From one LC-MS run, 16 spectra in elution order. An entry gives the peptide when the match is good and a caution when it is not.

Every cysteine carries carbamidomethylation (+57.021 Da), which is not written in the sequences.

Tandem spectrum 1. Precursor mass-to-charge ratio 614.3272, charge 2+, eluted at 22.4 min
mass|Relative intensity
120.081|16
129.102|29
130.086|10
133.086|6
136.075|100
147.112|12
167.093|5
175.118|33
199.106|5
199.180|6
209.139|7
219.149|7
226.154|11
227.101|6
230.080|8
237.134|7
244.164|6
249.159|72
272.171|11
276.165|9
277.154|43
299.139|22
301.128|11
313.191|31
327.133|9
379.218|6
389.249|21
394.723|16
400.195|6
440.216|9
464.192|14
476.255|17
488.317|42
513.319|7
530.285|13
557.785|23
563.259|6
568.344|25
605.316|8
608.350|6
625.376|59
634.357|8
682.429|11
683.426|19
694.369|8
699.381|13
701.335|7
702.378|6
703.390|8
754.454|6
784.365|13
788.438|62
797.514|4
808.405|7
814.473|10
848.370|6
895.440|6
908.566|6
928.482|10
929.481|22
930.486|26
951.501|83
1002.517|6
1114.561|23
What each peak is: 175.118 = y1 +R | 276.165 = y2 +T | 389.249 = y3 +I | 488.317 = y4 +V | 625.376 = y5 +H | 313.191 = y5 2+ | 788.438 = y6 +Y | 394.723 = y6 2+ | 951.501 = y7 +Y | 476.255 = y7 2+ | 1114.561 = y8 +Y | 557.785 = y8 2+ | 277.154 = b2 +IY | 440.216 = b3 +Y | 608.350 = y5-NH3 | 249.159 = a2 | 605.316 = p-H2O 2+ | 209.139 = int. HV-CO | 237.134 = int. HV | 299.139 = int. YY-CO | 301.128 = int. YH | 327.133 = int. YY | 400.195 = int. YHV | 464.192 = int. YYH | 563.259 = int. YYHV | 136.075 = imm(Y)
First choice: IYYYHVITR (almost certain, 99%)

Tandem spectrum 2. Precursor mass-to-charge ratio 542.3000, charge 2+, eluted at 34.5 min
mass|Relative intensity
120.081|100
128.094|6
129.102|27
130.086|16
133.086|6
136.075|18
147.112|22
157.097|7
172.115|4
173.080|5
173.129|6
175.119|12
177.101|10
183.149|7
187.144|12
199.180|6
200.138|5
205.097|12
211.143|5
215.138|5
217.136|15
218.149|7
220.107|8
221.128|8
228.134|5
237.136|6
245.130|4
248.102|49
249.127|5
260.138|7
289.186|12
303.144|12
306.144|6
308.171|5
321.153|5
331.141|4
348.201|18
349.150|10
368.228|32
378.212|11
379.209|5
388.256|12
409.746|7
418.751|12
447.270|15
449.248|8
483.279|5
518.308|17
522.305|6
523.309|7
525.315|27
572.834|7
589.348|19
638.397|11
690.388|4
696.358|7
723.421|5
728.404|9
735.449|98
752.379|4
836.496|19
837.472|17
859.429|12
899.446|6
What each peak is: 147.112 = y1 +K | 218.149 = y2 +A | 289.186 = y3 +A | 388.256 = y4 +V | 525.315 = y5 +H | 638.397 = y6 +L | 735.449 = y7 +P | 368.228 = y7 2+ | 836.496 = y8 +T | 418.751 = y8 2+ | 248.102 = b2 +[Carbamyl]-GF | 349.150 = b3 +T | 129.102 = y1-H2O | 130.086 = y1-NH3 | 200.138 = y2-H2O | 409.746 = y8-H2O 2+ | 483.279 = y9-H2O 2+ | 331.141 = b3-H2O | 220.107 = a2 | 321.153 = a3 | 183.149 = int. PL-CO | 211.143 = int. PL | 237.136 = int. HV | 308.171 = int. HVA | 348.201 = int. PLH | 379.209 = int. HVAA | 447.270 = int. PLHV | 449.248 = int. TPLH | 518.308 = int. PLHVA | 589.348 = int. PLHVAA | 120.081 = imm(F)
First choice: [Carbamyl]-GFTPLHVAAK (almost certain, 99%)

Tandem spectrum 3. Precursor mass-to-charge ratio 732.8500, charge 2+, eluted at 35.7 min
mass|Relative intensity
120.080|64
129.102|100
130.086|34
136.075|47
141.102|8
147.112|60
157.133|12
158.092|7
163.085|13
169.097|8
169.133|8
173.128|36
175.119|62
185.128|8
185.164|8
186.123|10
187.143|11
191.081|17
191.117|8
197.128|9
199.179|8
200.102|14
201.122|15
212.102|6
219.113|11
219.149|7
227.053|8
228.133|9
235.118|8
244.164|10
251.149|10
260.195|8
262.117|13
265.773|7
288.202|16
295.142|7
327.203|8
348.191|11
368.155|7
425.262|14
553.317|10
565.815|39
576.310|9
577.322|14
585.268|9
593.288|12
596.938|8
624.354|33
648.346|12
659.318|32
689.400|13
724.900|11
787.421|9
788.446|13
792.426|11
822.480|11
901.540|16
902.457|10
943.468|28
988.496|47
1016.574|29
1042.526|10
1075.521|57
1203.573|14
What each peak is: 175.119 = y1 +R | 288.202 = y2 +L | 425.262 = y3 +H | 553.317 = y4 +Q | 624.354 = y5 +A | 787.421 = y6 +Y | 988.496 = y8 +SN | 1075.521 = y9 +S | 1203.573 = y10 +Q | 191.081 = b1 +[Carbamyl]-F | 262.117 = b2 +A | 158.092 = y1-NH3 | 593.288 = y10-H2O 2+ | 163.085 = a1 | 120.080 = imm(F) | 136.075 = imm(Y)
First choice: [Carbamyl]-FAQSSNYAQHLR (almost certain, 99%)

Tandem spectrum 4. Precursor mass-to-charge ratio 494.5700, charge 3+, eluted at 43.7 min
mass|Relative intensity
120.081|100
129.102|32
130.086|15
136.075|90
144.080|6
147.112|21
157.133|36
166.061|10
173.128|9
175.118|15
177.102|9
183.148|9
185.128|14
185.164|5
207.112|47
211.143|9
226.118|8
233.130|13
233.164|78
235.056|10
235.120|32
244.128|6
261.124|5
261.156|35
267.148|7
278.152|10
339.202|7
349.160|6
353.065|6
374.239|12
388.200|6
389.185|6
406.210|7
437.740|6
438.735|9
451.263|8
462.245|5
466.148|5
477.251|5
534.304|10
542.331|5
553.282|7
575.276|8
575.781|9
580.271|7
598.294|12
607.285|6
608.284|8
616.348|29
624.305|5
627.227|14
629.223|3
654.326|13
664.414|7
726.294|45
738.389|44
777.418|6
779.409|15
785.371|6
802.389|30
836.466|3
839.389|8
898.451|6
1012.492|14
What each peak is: 147.112 = y1 +K | 278.152 = y2 +M | 406.210 = y3 +Q | 553.282 = y4 +F | 654.326 = y5 +T | 785.371 = y6 +M | 898.451 = y7 +L | 1012.492 = y8 +N | 575.276 = y9 2+ +H | 129.102 = y1-H2O | 130.086 = y1-NH3 | 261.124 = y2-NH3 | 388.200 = y3-H2O | 389.185 = y3-NH3 | 207.112 = a2 | 349.160 = int. PHN | 462.245 = int. PHNL | 120.081 = imm(F) | 136.075 = imm(Y) | 575.781 = y9 2+ 13C
First choice: AYPHNLMTFQMK at M+1 (more likely than not, 80%) / AYPHN[Deamidated]LMTFQMK (less likely, 10%)
The extra dalton could be deamidation or an isotope peak.

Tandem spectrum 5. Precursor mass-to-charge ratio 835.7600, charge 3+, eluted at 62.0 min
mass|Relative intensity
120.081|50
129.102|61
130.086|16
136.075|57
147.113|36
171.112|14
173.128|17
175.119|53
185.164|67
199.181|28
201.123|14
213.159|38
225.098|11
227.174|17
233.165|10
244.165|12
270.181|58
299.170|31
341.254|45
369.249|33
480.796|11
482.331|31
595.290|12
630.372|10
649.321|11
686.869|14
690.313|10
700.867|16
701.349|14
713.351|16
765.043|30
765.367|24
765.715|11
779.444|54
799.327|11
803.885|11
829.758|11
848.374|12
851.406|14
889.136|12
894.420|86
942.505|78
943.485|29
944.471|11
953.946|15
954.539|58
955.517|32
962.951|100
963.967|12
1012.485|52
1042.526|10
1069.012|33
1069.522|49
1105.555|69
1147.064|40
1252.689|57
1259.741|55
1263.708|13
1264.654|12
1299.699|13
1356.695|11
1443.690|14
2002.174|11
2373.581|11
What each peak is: 175.119 = y1 +R | 779.444 = y6 | 942.505 = y7 +Y | 1105.555 = y8 +Y | 1443.690 = y12 | 894.420 = y16 2+ | 962.951 = y17 2+ +H | 1012.485 = y18 2+ +V | 1069.012 = y19 2+ +L | 1147.064 = y21 2+ +GV | 213.159 = b2 +LV | 270.181 = b3 +G | 369.249 = b4 +V | 482.331 = b5 +L | 700.867 = b15 2+ | 713.351 = y12-H2O 2+ | 953.946 = y17-H2O 2+ | 185.164 = a2 | 341.254 = a4 | 829.758 = p-H2O 3+ | 199.181 = int. II-CO | 225.098 = int. HS | 227.174 = int. II | 136.075 = imm(Y) | 1069.522 = y19 2+ 13C
First choice: LVGVLVHSGQ[Deamidated]ASGGHYYSYIIQR (highly likely, 90%)

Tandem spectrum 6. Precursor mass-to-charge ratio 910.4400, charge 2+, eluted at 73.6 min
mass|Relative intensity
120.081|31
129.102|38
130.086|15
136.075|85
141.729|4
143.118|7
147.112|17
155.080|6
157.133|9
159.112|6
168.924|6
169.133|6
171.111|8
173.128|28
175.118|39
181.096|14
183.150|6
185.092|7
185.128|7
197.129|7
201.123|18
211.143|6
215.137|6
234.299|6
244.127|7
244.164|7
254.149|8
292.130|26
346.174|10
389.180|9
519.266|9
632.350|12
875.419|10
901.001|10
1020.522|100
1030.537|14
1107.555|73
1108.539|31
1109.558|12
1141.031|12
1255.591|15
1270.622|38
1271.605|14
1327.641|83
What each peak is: 175.118 = y1 +R | 519.266 = y4 +TWG | 632.350 = y5 +L | 1020.522 = y8 +PYQ | 1107.555 = y9 +S | 1270.622 = y10 +Y | 1327.641 = y11 +G | 201.123 = b2 +VT | 346.174 = b3-H2O | 173.128 = a2 | 185.092 = int. SP | 197.129 = int. LT-H2O | 215.137 = int. LT | 292.130 = int. YQ | 389.180 = int. PYQ | 136.075 = imm(Y)
First choice: VTYQGYSPYQLTWGR at M+1 (highly likely, 90%)

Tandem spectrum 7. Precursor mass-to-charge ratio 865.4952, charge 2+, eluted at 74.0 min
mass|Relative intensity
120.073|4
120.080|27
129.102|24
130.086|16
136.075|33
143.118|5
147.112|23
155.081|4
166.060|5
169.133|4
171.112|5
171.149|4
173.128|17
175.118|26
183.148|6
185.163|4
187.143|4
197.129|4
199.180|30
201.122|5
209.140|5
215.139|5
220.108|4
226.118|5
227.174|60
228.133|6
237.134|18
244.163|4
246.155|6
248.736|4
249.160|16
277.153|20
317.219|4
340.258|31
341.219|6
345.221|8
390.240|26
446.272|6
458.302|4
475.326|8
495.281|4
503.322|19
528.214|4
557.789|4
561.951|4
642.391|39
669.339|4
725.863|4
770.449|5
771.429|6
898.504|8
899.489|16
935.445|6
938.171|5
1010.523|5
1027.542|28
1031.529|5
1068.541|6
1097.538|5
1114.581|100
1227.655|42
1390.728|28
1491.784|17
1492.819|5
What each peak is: 175.118 = y1 +R | 246.155 = y2 +A | 345.221 = y3 +V | 446.272 = y4 +T | 642.391 = y6 +PV | 770.449 = y7 +Q | 899.489 = y8 +Q[Deamidated] | 1027.542 = y9 +Q | 1114.581 = y10 +S | 557.789 = y10 2+ | 1227.655 = y11 +I | 1390.728 = y12 +Y | 227.174 = b2 +IL | 340.258 = b3 +L | 503.322 = b4 +Y | 1010.523 = y9-NH3 | 199.180 = a2 | 475.326 = a4 | 143.118 = int. VA-CO | 169.133 = int. PV-CO | 171.112 = int. VA | 173.128 = int. IS-CO | 197.129 = int. PV | 201.122 = int. IS | 226.118 = int. QP | 249.160 = int. LY-CO | 277.153 = int. LY | 390.240 = int. LLY | 136.075 = imm(Y)
First choice: ILLYISQQ[Deamidated]QPVTVAR (about even, 50%) / ILLYISQQQ[Deamidated]PVTVAR (about even, 45%)
The site of the modification is ambiguous.

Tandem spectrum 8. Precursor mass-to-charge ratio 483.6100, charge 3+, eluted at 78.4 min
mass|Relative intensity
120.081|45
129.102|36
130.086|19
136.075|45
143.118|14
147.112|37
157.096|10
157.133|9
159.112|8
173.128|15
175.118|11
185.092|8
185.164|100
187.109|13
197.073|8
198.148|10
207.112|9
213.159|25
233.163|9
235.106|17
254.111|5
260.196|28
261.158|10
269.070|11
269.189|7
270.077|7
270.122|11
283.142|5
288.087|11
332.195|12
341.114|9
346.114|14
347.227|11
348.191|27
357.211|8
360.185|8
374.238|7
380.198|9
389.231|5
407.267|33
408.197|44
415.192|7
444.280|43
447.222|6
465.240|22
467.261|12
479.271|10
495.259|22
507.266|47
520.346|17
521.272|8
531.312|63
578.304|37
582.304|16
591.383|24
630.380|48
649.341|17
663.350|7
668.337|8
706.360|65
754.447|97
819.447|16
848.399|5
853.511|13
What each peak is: 147.112 = y1 +K | 260.196 = y2 +L | 347.227 = y3 +S | 444.280 = y4 +P | 531.312 = y5 +S | 630.380 = y6 +V | 157.096 = b1 +[Carbamyl]-L | 408.197 = b3 +NH | 507.266 = b4 +V | 578.304 = b5 +A | 649.341 = b6 +A | 706.360 = b7 +G | 819.447 = b8 +L | 130.086 = y1-NH3 | 853.511 = y9-H2O | 254.111 = b2-NH3 | 129.102 = a1 | 479.271 = a4 | 159.112 = int. VS-CO | 185.092 = int. SP | 185.164 = int. LV-CO | 187.109 = int. VS | 213.159 = int. LV | 357.211 = int. GLVS
First choice: [Carbamyl]-LNHVAAGLVSPSLK (almost certain, 99%)

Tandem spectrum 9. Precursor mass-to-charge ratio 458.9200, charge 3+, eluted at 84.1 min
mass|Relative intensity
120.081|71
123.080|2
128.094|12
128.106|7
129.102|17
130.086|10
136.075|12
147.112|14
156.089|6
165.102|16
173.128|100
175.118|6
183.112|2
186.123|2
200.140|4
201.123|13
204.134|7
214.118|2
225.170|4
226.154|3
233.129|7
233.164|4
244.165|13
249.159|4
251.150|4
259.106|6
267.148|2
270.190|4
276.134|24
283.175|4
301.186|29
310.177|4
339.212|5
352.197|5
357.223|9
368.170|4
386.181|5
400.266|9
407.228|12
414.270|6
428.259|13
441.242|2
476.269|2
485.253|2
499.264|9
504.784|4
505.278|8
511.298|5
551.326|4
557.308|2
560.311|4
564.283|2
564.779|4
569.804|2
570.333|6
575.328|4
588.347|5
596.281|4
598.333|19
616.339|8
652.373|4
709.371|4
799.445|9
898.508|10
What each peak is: 147.112 = y1 +K | 204.134 = y2 +G | 301.186 = y3 +P | 414.270 = y4 +L | 551.326 = y5 +H | 652.373 = y6 +T | 799.445 = y7 +F | 898.508 = y8 +V | 201.123 = b2 +SI | 129.102 = y1-H2O | 130.086 = y1-NH3 | 186.123 = y2-H2O | 283.175 = y3-H2O | 441.242 = y8-NH3 2+ | 504.784 = y9-H2O 2+ | 505.278 = y9-NH3 2+ | 183.112 = b2-H2O | 557.308 = b5-H2O | 173.128 = a2 | 251.150 = int. HL | 276.134 = int. FQ | 352.197 = int. THL | 368.170 = int. FTH-H2O | 386.181 = int. FTH | 485.253 = int. VFTH | 499.264 = int. FTHL | 120.081 = imm(F)
First choice: SIFQVFTHLPGK at M+1 (highly likely, 85%) / SIFQ[Deamidated]VFTHLPGK (less likely, 5%)
The extra dalton could be deamidation or an isotope peak.

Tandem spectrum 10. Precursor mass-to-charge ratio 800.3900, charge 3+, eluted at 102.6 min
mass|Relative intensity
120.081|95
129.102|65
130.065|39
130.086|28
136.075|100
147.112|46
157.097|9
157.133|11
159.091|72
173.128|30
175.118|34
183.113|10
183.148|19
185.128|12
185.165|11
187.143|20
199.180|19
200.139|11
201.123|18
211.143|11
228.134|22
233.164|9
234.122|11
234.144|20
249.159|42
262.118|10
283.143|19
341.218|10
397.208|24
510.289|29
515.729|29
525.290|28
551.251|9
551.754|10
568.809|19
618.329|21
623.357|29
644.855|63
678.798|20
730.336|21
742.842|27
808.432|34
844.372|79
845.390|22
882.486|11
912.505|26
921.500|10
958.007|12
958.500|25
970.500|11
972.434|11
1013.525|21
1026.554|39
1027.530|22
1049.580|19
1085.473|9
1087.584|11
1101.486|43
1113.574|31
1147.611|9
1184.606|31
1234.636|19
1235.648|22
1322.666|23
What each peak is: 147.112 = y1 +K | 234.144 = y2 +S | 397.208 = y3 +Y | 510.289 = y4 +L | 882.486 = y8 | 1026.554 = y10 +GS | 1113.574 = y11 +S | 1184.606 = y12 +A | 730.336 = b6 | 844.372 = b7 +N | 515.729 = b8 2+ +W | 1101.486 = b9 +A | 551.251 = b9 2+ | 129.102 = y1-H2O | 130.086 = y1-NH3 | 157.133 = int. AI-CO | 185.128 = int. AI | 234.122 = int. NF-CO | 262.118 = int. NF | 120.081 = imm(F) | 136.075 = imm(Y) | 159.091 = imm(W) | 551.754 = b9 2+ 13C
First choice: HVMNFTNWAIASGSSTALLYSK at M+1 (highly likely, 90%)

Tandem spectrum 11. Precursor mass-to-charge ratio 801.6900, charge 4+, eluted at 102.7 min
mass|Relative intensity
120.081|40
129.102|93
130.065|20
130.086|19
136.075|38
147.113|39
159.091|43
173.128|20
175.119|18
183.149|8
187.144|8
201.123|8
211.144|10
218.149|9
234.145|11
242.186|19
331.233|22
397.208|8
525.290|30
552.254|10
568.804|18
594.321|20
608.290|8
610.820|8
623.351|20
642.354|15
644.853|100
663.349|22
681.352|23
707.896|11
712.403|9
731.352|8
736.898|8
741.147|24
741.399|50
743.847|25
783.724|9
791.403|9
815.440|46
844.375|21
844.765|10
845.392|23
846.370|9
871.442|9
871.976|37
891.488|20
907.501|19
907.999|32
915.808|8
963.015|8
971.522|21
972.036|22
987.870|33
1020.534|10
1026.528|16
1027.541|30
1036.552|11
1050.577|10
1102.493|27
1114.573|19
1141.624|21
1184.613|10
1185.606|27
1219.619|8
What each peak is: 147.113 = y1 +K | 218.149 = y2 +A | 331.233 = y3 +L | 707.896 = y14 2+ | 815.440 = y16 2+ +SQ | 871.976 = y17 2+ +L | 907.501 = y18 2+ +A | 972.036 = y19 2+ +Q[Deamidated] | 1036.552 = y20 2+ +E | 1141.624 = y22 2+ +PL | 741.399 = y29 4+ | 242.186 = b2 +LK | 129.102 = y1-H2O | 130.086 = y1-NH3 | 201.123 = y2-NH3 | 963.015 = y19-H2O 2+ | 1027.541 = y20-H2O 2+ | 594.321 = int. PPSNVV | 907.999 = y18 2+ 13C
First choice: LKPPSNVVSPLEQ[Deamidated]ALSQHGAHGNNLIAVLAK (more likely than not, 70%) / LKPPSN[Deamidated]VVSPLEQALSQHGAHGNNLIAVLAK (less likely, 20%)
The site of the modification is ambiguous.

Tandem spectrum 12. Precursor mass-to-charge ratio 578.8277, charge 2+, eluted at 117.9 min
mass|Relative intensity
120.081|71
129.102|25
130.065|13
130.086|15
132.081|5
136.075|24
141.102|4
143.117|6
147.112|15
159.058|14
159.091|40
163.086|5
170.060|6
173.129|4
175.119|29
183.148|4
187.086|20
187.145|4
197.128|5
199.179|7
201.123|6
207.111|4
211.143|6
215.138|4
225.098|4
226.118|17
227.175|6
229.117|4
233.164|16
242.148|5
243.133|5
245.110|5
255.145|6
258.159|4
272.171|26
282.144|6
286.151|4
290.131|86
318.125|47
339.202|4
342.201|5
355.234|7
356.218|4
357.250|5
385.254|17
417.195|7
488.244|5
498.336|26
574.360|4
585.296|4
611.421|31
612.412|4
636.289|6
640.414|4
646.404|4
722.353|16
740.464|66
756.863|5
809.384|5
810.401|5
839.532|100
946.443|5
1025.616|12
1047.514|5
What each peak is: 175.119 = y1 +R | 272.171 = y2 +P | 385.254 = y3 +I | 498.336 = y4 +L | 611.421 = y5 +L | 740.464 = y6 +Q[Deamidated] | 839.532 = y7 +V | 1025.616 = y8 +W | 318.125 = b2 +MW | 417.195 = b3 +V | 255.145 = y2-NH3 | 290.131 = a2 | 183.148 = int. IP-CO | 199.179 = int. LL-CO | 201.123 = int. VQ[Deamidated]-CO | 211.143 = int. IP | 215.138 = int. Q[Deamidated]L-CO | 227.175 = int. LL | 229.117 = int. VQ[Deamidated] | 243.133 = int. Q[Deamidated]L | 258.159 = int. WV-CO | 286.151 = int. WV | 342.201 = int. VQ[Deamidated]L | 356.218 = int. Q[Deamidated]LL | 159.091 = imm(W)
First choice: MWVQ[Deamidated]LLIPR (almost certain, 99%)

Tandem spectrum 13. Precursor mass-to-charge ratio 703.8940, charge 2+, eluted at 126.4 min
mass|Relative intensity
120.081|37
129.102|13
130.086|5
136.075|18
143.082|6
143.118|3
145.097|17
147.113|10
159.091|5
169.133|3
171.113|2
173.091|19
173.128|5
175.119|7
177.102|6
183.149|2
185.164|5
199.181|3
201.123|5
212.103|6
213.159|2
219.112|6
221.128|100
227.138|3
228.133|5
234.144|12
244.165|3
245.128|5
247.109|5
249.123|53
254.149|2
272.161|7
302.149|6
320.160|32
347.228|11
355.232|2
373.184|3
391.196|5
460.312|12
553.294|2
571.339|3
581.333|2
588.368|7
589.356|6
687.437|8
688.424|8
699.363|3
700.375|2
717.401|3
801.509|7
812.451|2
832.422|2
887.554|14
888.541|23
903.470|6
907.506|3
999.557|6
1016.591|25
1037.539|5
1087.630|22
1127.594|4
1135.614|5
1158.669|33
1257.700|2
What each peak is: 147.113 = y1 +K | 234.144 = y2 +S | 347.228 = y3 +L | 460.312 = y4 +L | 589.356 = y5 +Q[Deamidated] | 688.424 = y6 +V | 801.509 = y7 +L | 888.541 = y8 +S | 1016.591 = y9 +Q | 1087.630 = y10 +A | 1158.669 = y11 +A | 249.123 = b2 +TF | 320.160 = b3 +A | 391.196 = b4 +A | 129.102 = y1-H2O | 130.086 = y1-NH3 | 571.339 = y5-H2O | 302.149 = b3-H2O | 373.184 = b4-H2O | 221.128 = a2 | 143.082 = int. AA | 173.128 = int. SL-CO | 185.164 = int. LV-CO | 201.123 = int. SL | 213.159 = int. LV | 219.112 = int. FA | 120.081 = imm(F)
First choice: TFAAQSLVQ[Deamidated]LLSK (highly likely, 95%)

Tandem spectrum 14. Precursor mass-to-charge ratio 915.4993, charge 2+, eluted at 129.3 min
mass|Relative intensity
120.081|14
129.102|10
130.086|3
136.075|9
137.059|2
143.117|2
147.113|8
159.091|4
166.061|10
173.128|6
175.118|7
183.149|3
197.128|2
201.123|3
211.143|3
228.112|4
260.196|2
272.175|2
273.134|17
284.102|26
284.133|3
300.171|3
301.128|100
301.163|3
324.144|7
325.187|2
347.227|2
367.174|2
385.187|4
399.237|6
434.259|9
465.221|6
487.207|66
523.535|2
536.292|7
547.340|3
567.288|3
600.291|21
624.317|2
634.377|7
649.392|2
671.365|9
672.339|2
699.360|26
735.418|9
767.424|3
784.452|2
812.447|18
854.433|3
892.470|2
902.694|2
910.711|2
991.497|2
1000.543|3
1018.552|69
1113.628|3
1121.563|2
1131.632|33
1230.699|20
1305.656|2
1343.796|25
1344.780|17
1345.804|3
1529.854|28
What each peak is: 147.113 = y1 +K | 260.196 = y2 +L | 347.227 = y3 +S | 434.259 = y4 +S | 547.340 = y5 +I | 634.377 = y6 +S | 735.418 = y7 +T | 1018.552 = y9 +PW | 1131.632 = y10 +L | 1230.699 = y11 +V | 1343.796 = y12 +L | 1529.854 = y13 +W | 301.128 = b2 +YH | 487.207 = b3 +W | 600.291 = b4 +L | 699.360 = b5 +V | 812.447 = b6 +L | 129.102 = y1-H2O | 130.086 = y1-NH3 | 1000.543 = y9-H2O | 1113.628 = y10-H2O | 273.134 = a2 | 671.365 = a5 | 784.452 = a6 | 173.128 = int. SI-CO | 183.149 = int. LP-CO | 201.123 = int. SI | 211.143 = int. LP | 272.175 = int. WL-CO | 300.171 = int. WL | 324.144 = int. HW | 367.174 = int. PWT-H2O | 385.187 = int. PWT | 399.237 = int. WLV | 136.075 = imm(Y) | 159.091 = imm(W)
First choice: YHWLVLPWTSISSLK (almost certain, 99%)

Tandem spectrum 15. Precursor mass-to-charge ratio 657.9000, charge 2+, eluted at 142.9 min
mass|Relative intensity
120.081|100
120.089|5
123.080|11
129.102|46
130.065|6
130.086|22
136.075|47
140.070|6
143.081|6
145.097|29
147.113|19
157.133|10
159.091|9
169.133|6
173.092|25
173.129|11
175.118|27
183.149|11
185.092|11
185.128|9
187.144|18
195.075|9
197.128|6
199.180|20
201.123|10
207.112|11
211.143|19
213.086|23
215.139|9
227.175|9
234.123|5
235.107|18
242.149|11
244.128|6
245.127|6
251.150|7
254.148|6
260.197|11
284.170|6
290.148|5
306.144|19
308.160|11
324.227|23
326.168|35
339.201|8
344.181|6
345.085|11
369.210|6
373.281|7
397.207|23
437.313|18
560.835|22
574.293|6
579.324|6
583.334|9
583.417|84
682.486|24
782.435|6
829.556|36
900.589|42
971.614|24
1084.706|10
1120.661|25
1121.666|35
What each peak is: 147.113 = y1 +K | 260.197 = y2 +L | 373.281 = y3 +L | 583.417 = y5 +PL | 682.486 = y6 +V | 829.556 = y7 +F | 900.589 = y8 +A | 1084.706 = y10 +LA | 344.181 = b3 +Q[Deamidated]TL | 129.102 = y1-H2O | 130.086 = y1-NH3 | 213.086 = b2-H2O | 326.168 = b3-H2O | 397.207 = b4-H2O | 143.081 = int. AA | 157.133 = int. LA-CO | 169.133 = int. VP-CO | 183.149 = int. PL-CO | 185.128 = int. LA | 187.144 = int. TL-CO | 197.128 = int. VP | 199.180 = int. LL-CO | 211.143 = int. PL | 215.139 = int. TL | 227.175 = int. LL | 290.148 = int. AAF | 324.227 = int. PLL | 437.313 = int. PLLL | 120.081 = imm(F)
First choice: Q[Deamidated]TLAAFVPLLLK (highly likely, 90%)

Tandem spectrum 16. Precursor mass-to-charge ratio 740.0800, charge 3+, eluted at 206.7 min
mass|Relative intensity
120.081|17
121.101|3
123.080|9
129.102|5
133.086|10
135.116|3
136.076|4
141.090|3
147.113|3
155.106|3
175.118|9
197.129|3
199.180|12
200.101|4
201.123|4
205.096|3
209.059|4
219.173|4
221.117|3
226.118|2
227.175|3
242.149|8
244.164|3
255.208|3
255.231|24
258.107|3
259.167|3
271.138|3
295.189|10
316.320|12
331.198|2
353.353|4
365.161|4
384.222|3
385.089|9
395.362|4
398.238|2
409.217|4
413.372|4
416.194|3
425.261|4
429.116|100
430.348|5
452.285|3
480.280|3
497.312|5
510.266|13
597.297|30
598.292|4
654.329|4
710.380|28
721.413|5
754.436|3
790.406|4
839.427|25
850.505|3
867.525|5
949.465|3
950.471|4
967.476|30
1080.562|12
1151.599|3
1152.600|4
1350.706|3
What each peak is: 175.118 = y1 +R | 409.217 = y3 +SF | 510.266 = y4 +T | 597.297 = y5 +S | 710.380 = y6 +L | 839.427 = y7 +E | 967.476 = y8 +Q | 1080.562 = y9 +L | 1151.599 = y10 +A | 1350.706 = y12 +AQ | 227.175 = b2 +LL | 398.238 = b4 +GN | 754.436 = b8 | 867.525 = b9 +L | 949.465 = y8-H2O | 480.280 = b5-NH3 | 850.505 = b9-NH3 | 199.180 = a2 | 200.101 = int. AQ | 201.123 = int. SL | 242.149 = int. LQ | 258.107 = int. QE | 271.138 = int. GNV | 384.222 = int. LGNV | 120.081 = imm(F) | 950.471 = y8-H2O 13C | 1152.600 = y10 13C
First choice: LLGNVVASLAQALQELSTSFR at M+1 (highly likely, 90%)

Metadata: Source species: Homo sapiens. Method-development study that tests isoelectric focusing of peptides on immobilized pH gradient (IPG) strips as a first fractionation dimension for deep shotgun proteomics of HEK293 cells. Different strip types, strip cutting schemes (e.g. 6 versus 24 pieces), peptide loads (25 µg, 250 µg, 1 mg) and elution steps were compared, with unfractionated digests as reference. Recorded for this sample: run type: fraction series; strain: HEK293; material: cells; dose: 1 mg peptide; fraction: 06. The sample was digested using trypsin. Which fragmentation method? HCD.